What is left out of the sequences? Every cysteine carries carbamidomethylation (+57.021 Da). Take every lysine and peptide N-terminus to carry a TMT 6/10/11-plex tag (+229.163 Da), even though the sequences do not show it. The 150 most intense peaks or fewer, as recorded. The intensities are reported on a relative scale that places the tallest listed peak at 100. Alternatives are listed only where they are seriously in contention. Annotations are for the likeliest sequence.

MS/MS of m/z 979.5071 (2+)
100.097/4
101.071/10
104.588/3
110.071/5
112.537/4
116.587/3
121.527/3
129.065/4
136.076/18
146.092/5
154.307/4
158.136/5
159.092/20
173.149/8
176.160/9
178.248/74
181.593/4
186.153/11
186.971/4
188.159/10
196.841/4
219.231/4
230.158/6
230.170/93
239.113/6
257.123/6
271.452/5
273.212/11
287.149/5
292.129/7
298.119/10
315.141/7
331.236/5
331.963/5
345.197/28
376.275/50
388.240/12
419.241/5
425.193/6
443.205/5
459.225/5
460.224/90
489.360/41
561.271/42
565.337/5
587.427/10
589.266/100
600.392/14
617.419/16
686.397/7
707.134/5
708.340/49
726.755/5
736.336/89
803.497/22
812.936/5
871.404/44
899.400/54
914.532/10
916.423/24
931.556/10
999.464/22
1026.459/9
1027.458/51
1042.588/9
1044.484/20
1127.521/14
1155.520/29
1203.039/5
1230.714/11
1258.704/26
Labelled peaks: {"101.07": "imm(Q)", "136.08": "imm(Y)", "159.09": "imm(W)", "230.17": "whole tag", "257.12": "internal QQ", "292.13": "internal YQ", "345.20": "b1+", "376.28": "y1+", "443.21": "internal QQW", "460.22": "b2+", "489.36": "y2+", "561.27": "a3+", "589.27": "b3+", "600.39": "y3-NH3+", "617.42": "y3+", "708.34": "a4+", "736.34": "b4+", "803.50": "y4+", "871.40": "a5+", "899.40": "b5+", "914.53": "y5-NH3+", "931.56": "y5+", "999.46": "a6+", "1027.46": "b6+", "1042.59": "y6-NH3+", "1127.52": "a7+", "1155.52": "b7+"}
Assignment: DDEFYQQWQLK
Est. probability: 0.99
Mass error: +0.5 ppm; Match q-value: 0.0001; From protein: Alpha-ketoglutarate-dependent dioxygenase FTO (FTO, Q9C0B1); Protein positions: 35-45; Order not shown by the fragments: none

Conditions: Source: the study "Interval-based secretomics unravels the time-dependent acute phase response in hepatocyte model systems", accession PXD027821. Material from Homo sapiens was analysed. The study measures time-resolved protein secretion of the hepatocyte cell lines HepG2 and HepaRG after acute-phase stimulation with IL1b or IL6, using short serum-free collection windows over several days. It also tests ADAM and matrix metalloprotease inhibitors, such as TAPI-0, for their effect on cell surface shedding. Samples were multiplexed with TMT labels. Sample details: material: secretome (cell culture supernatant). Enzymatic digestion was performed using trypsin. Which instrument? Q Exactive.